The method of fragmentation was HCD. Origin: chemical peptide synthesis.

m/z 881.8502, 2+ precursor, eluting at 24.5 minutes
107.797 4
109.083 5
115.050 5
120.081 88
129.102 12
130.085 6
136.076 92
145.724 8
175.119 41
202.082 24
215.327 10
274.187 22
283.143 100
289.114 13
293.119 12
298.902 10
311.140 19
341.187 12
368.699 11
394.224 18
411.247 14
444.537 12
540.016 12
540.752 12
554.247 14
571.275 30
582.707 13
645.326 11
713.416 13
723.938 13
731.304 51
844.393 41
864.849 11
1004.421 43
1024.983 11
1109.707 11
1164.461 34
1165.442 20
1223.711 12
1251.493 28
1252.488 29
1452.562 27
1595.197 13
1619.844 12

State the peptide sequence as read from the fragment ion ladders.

Precursor record: m/z 881.8502 | charge 2+ | neutral mass 1761.686 Da.

Take water plus a proton (19.018) as the start and read the y series from the C-terminus:
y1 175.119: +156.101 = R
y2 274.187: +99.068 = V
y3 411.247: +137.060 = H
y4 571.275: +160.028 = C(+57.02)
y5 731.304: +160.029 = C(+57.02)
y6 844.393: +113.089 = L/I
y7 1004.421: +160.028 = C(+57.02)
y8 1164.461: +160.040 = C(+57.02)
y9 1251.493: +87.032 = S
y11 1452.562: +201.069 = a gap that fits N + S (order open)
Beyond the last y ion, up to the whole peptide (MH+): 310.13 = a gap that fits F + Y (order open)

Putting the steps together: {310.13}{201.069}SC(cam)C(cam)LC(cam)C(cam)HVR. This is not a full sequence. Leu and Ile weigh the same, so both are written L.

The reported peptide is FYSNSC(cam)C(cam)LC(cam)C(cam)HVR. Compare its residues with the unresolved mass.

FY accounts for the 310.13 gap (calc. 310.132).
SN accounts for the 201.069 gap (calc. 201.075).
Calculated mass 1761.684 Da; observed 1761.686 Da.

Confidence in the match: confident
Fragment assignments: {"imm(F)": 120.081, "imm(Y)": 136.076, "y1": 175.119, "SN internal": 202.082, "y2": 274.187, "a2": 283.143, "SNS internal": 289.114, "b2": 311.140, "y3-17": 394.224, "y3": 411.247, "y4-17": 554.247, "y4": 571.275, "y5": 731.304, "y6": 844.393, "y7": 1004.421, "y8": 1164.461, "y9": 1251.493, "y9+i": 1252.488, "y11": 1452.562}